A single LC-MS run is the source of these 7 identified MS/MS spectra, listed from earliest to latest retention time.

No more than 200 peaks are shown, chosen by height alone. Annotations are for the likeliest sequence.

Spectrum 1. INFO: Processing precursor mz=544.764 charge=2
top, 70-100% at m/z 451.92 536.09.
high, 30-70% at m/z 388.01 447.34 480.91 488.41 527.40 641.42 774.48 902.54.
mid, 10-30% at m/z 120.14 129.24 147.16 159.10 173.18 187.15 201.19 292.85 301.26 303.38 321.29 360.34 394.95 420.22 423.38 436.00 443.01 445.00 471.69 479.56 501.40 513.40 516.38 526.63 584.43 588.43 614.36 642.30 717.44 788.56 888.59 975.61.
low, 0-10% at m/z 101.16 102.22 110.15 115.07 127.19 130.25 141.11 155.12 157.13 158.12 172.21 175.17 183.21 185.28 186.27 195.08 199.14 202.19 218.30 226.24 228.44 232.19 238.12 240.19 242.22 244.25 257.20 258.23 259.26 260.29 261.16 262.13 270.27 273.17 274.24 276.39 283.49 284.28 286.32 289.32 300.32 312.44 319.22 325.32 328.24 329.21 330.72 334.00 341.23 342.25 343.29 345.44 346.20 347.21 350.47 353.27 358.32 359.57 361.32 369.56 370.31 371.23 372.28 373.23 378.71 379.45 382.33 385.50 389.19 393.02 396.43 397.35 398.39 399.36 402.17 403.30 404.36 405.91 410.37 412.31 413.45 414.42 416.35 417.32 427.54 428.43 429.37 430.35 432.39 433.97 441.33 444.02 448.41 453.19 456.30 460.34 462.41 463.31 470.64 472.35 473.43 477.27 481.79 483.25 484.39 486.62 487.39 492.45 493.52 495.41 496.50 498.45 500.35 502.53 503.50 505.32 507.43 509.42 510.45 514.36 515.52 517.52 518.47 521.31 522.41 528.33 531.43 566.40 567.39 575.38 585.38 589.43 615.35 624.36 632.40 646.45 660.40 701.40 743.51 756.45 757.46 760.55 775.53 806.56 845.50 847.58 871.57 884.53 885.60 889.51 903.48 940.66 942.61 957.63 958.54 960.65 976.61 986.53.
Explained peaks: 147.16 (y1), 303.38 (y2), 360.34 (y3), 447.34 (y4), 584.43 (y5), 292.85 (y5(2+)), 641.42 (y6), 321.29 (y6(2+)), 788.56 (y7), 394.95 (y7(2+)), 845.50 (y8), 423.38 (y8(2+)), 902.54 (y9), 451.92 (y9(2+)), 516.38 (y10(2+)), 187.15 (b2), 244.25 (b3), 301.26 (b4), 505.32 (b6), 129.24 (y1-H2O), 430.35 (y4-NH3), 566.40 (y5-H2O), 884.53 (y9-H2O), 159.10 (a2), 273.17 (a4), 420.22 (a5), 614.36 (a7), 536.09 (prec-H2O(2+)), 110.15 (imm. H), 120.14 (imm. F), 361.32 (y3 isotope), 448.41 (y4 isotope), 585.38 (y5 isotope), 903.48 (y9 isotope)
Ranked matches:
  GEGGFGHSGRK, probability 0.99
Calculated mass: 1087.5159 Da
Intensity explained: 37%
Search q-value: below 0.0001
Stretches of unproven order: none

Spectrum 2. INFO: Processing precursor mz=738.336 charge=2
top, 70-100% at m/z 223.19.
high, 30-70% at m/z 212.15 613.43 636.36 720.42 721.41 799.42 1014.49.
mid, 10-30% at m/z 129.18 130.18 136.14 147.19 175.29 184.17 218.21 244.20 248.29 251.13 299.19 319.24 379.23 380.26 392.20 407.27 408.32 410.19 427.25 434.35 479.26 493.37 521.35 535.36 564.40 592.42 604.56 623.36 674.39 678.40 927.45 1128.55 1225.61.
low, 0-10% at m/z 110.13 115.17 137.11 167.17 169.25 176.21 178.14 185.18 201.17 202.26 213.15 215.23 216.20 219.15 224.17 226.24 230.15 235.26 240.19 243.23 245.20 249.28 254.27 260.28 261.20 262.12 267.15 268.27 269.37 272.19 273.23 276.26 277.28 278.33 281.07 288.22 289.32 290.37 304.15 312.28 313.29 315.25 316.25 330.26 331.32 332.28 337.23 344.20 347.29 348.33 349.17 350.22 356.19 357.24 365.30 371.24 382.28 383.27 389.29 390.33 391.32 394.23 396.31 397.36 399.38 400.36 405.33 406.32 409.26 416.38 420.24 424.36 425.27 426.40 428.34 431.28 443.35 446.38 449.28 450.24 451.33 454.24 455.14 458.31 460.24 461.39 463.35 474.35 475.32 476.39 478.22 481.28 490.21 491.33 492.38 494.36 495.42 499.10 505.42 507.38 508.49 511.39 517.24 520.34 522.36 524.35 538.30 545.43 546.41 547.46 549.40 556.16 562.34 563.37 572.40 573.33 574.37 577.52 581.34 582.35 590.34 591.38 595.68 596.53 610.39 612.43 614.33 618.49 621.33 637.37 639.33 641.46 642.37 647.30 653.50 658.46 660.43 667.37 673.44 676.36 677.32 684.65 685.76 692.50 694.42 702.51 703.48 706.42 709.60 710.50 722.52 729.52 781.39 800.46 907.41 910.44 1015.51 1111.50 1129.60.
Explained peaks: 147.19 (y1), 248.29 (y2), 319.24 (y3), 434.35 (y4), 535.36 (y5), 636.36 (y6), 799.42 (y7), 927.45 (y8), 1014.49 (y9), 1128.55 (y10), 1225.61 (y11), 613.43 (y11(2+)), 251.13 (b2), 677.32 (b6), 129.18 (y1-H2O), 230.15 (y2-H2O), 781.39 (y7-H2O), 330.26 (b3-H2O), 223.19 (a2), 521.35 (a5), 136.14 (imm. Y), 637.37 (y6 isotope), 800.46 (y7 isotope), 1015.51 (y9 isotope), 1129.60 (y10 isotope)
Ranked matches:
  SYPNSQYTTDATK, probability 0.99
Calculated mass: 1474.6576 Da
Intensity explained: 31%
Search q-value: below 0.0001
Stretches of unproven order: S1-Y2

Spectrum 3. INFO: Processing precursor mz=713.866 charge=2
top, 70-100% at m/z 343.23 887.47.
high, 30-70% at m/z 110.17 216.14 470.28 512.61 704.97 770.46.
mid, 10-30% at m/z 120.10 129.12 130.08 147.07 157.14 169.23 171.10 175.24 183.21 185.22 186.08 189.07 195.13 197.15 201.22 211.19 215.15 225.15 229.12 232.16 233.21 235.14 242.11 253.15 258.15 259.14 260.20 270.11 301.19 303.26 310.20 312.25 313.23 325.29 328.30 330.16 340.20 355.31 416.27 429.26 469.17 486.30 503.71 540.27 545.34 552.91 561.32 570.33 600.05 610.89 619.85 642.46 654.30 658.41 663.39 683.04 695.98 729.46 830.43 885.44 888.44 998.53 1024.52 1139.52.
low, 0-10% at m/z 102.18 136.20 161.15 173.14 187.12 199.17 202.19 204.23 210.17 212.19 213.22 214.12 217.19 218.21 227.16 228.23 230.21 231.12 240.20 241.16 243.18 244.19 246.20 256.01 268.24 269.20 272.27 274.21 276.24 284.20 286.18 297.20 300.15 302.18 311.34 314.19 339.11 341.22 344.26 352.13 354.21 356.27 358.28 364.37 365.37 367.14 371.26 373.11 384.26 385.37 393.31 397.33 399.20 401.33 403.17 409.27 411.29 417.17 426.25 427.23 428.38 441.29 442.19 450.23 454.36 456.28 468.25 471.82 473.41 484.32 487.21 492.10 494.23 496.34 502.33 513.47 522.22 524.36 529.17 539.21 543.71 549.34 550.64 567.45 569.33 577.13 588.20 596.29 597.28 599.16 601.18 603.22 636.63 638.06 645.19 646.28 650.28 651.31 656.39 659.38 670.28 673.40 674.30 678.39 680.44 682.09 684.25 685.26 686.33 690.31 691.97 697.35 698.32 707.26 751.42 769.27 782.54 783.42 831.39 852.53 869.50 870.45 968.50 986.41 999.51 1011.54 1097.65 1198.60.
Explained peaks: 175.24 (y1), 232.16 (y2), 303.26 (y3), 416.27 (y4), 545.34 (y5), 658.41 (y6), 729.46 (y7), 830.43 (y8), 887.47 (y9), 1024.52 (y10), 512.61 (y10(2+)), 1139.52 (y11), 570.33 (y11(2+)), 619.85 (y12(2+)), 663.39 (y13(2+)), 189.07 (b2), 403.17 (b4), 540.27 (b5), 597.28 (b6), 698.32 (b7), 769.27 (b8), 1011.54 (b10), 286.18 (y3-NH3), 399.20 (y4-NH3), 869.50 (y9-H2O), 171.10 (b2-H2O), 270.11 (b3-H2O), 522.22 (b5-H2O), 751.42 (b8-H2O), 161.15 (a2), 569.33 (a6), 704.97 (prec-H2O(2+)), 110.17 (imm. H), 659.38 (y6 isotope), 831.39 (y8 isotope), 888.44 (y9 isotope)
Ranked matches:
  TSVDHGTALELAGR, probability 0.99
Calculated mass: 1425.7212 Da
Intensity explained: 29%
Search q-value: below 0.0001
Stretches of unproven order: none

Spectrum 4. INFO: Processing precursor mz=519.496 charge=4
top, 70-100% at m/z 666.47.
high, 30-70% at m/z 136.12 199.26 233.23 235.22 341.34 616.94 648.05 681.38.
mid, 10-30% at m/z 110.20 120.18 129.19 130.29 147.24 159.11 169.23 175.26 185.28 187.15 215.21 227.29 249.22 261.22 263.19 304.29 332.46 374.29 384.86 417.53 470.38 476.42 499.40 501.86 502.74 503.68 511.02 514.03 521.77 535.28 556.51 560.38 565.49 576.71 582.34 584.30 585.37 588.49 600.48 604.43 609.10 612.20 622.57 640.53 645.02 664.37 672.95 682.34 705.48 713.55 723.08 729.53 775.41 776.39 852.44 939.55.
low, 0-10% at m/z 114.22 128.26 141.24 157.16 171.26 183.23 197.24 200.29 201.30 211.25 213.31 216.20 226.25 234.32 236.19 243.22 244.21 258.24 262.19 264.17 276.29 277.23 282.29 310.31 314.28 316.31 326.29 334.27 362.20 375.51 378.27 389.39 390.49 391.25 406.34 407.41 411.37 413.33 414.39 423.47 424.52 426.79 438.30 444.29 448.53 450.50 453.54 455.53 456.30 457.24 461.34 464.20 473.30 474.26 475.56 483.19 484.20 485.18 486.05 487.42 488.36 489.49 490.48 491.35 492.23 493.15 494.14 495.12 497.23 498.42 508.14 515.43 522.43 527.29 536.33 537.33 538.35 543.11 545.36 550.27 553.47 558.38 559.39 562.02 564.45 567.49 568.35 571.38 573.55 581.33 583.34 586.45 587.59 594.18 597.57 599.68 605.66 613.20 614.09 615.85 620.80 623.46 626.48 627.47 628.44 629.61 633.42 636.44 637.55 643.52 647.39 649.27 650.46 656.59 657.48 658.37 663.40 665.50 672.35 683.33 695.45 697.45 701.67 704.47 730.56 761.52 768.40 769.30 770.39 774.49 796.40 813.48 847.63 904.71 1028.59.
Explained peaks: 147.24 (y1), 413.33 (y3), 527.29 (y4), 584.30 (y5), 681.38 (y6), 341.34 (y6(2+)), 768.40 (y7), 645.02 (y12(2+)), 713.55 (y13(2+)), 261.22 (b2), 374.29 (b3), 537.33 (b4), 233.23 (a2), 110.20 (imm. H), 120.18 (imm. F), 136.12 (imm. Y), 585.37 (y5 isotope), 682.34 (y6 isotope), 769.30 (y7 isotope)
Ranked matches:
  M[Oxidation]IIYLHGFDSNSPGNHEK, probability 0.99
Calculated mass: 2073.9578 Da
Intensity explained: 18%
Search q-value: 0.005
Stretches of unproven order: M1-I2, G7-N11, H16-E17

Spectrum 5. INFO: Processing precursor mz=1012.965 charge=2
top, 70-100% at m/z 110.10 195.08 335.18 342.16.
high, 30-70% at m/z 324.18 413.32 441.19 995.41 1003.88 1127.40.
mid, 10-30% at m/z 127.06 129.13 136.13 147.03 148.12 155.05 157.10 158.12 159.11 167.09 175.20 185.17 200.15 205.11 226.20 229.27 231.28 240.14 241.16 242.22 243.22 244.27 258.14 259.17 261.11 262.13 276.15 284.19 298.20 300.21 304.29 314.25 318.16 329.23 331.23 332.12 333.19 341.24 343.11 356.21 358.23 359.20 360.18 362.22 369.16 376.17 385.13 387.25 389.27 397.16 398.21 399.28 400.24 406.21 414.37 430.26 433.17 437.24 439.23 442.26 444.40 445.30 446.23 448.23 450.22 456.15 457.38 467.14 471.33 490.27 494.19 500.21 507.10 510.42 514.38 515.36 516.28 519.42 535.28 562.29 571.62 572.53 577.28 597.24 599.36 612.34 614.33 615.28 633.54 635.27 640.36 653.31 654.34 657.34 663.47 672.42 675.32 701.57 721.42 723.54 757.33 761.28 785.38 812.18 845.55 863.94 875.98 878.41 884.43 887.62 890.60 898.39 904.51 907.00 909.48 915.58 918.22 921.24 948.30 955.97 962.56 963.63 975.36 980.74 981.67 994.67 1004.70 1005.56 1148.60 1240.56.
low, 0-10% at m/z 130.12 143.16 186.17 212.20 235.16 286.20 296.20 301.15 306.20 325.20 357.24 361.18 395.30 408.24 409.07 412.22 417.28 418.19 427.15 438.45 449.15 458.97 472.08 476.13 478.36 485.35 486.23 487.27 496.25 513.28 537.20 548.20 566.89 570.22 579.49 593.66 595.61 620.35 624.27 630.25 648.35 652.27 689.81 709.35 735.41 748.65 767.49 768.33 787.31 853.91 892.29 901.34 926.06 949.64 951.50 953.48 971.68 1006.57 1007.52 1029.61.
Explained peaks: 175.20 (y1), 335.18 (y2), 450.22 (y3), 1127.40 (y9), 1240.56 (y10), 195.08 (b2), 342.16 (b3), 441.19 (b4), 615.28 (b6), 785.38 (b8), 898.39 (b9), 157.10 (y1-H2O), 324.18 (b3-H2O), 654.34 (b7-H2O), 167.09 (a2), 413.32 (a4), 597.24 (y4 or b6-H2O), 1003.88 (prec-H2O(2+)), 442.26 (b4 isotope)
Ranked matches:
  HGFVSSGLLSNNSQFDC[Carbamidomethyl]R, probability 0.99
Calculated mass: 2023.9170 Da
Intensity explained: 22%
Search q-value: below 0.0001
Stretches of unproven order: H1-G2, G7-L8, S10-F15

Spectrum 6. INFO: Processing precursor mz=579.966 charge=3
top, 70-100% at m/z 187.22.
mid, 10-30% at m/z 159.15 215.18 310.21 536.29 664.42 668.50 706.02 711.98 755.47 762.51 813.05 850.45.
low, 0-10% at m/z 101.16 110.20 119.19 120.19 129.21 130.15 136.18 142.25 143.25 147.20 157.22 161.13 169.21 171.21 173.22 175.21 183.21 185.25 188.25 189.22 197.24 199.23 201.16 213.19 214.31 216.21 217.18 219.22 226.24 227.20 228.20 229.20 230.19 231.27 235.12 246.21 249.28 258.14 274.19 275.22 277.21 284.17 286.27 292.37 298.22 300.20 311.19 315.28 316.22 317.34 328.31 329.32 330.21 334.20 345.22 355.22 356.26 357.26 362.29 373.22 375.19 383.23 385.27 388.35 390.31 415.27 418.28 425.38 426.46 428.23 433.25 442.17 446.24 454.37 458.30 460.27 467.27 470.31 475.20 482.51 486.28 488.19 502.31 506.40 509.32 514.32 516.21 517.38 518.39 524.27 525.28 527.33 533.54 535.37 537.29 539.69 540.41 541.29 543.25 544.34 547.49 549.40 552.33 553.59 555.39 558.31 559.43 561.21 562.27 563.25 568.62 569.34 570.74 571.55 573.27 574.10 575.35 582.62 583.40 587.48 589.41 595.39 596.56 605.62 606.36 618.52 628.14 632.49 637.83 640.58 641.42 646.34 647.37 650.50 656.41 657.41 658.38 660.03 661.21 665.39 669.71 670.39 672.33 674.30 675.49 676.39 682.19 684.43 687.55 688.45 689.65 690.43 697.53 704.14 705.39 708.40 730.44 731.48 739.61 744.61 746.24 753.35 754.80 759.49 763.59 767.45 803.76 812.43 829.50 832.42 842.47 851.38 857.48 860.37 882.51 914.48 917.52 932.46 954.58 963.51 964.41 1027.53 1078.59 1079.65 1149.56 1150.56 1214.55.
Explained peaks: 147.20 (y1), 310.21 (y2), 536.29 (y4), 664.42 (y5), 850.45 (y6), 963.51 (y7), 1078.59 (y8), 1149.56 (y9), 575.35 (y9(2+)), 668.50 (y10(2+)), 711.98 (y11(2+)), 762.51 (y12(2+)), 215.18 (b2), 646.34 (y5-H2O), 298.22 (b3-H2O), 706.02 (b12-H2O(2+)), 187.22 (a2), 136.18 (imm. Y), 159.15 (imm. W), 537.29 (y4 isotope), 647.37 (y5-H2O isotope), 665.39 (y5 isotope), 851.38 (y6 isotope), 964.41 (y7 isotope), 1079.65 (y8 isotope), 1150.56 (y9 isotope)
Ranked matches:
  TITSWADLWKPEYK, probability 0.99
Calculated mass: 1736.8774 Da
Intensity explained: 40%
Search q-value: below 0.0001
Stretches of unproven order: T1-I2, P11-E12

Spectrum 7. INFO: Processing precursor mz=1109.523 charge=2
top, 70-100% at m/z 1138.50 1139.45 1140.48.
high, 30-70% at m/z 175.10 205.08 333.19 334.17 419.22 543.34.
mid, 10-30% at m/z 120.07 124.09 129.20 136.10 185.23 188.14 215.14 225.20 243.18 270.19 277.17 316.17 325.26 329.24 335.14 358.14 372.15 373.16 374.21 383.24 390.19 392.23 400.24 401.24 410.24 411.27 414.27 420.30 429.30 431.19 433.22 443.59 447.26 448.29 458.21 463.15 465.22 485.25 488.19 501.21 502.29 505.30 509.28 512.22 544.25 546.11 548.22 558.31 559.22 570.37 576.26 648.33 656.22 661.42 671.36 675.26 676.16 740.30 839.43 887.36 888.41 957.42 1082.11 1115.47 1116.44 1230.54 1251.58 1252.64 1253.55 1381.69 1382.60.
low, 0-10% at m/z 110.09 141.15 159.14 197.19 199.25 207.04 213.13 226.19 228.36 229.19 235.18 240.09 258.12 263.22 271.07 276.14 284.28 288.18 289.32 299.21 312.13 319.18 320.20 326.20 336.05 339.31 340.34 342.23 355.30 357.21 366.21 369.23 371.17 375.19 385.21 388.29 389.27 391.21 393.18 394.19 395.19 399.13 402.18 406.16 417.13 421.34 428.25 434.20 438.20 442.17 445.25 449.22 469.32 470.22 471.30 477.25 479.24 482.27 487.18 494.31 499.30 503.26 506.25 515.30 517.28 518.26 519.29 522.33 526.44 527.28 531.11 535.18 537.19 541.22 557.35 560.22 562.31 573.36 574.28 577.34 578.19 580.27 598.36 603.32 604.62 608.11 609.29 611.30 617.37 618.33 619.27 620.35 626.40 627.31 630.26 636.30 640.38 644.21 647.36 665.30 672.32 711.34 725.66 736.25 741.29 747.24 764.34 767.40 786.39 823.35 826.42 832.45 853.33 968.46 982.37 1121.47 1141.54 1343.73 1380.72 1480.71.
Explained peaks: 175.10 (y1), 288.18 (y2), 419.22 (y3), 548.22 (y4), 619.27 (y5), 853.33 (y7), 1138.50 (y10), 1251.58 (y11), 626.40 (y11(2+)), 1380.72 (y12), 205.08 (b2), 334.17 (b3), 447.26 (b4), 576.26 (b5), 270.19 (y2-H2O), 401.24 (y3-H2O), 1121.47 (y10-NH3), 316.17 (b3-H2O), 711.34 (a6), 120.07 (imm. F), 136.10 (imm. Y), 1252.64 (y11 isotope)
Ranked matches:
  GM[Oxidation]EIEYVELPTSSFAEMIR, probability 0.99
Calculated mass: 2217.0334 Da
Intensity explained: 19%
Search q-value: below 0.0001
Stretches of unproven order: G1-M2, Y6-V7, P10-S12, S13-F14

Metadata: The sample material stems from Salmonella phage SPN3US. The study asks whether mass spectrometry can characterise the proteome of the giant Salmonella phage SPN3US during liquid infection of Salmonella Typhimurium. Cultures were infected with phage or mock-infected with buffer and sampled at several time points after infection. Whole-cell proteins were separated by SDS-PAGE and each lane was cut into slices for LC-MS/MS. The sample: material: cells; medium: M9CA medium with glucose. For digestion, trypsin was used. What were the spectra measured on? Orbitrap Fusion Lumos. MS2 resolution: low (0.5 m/z tolerance).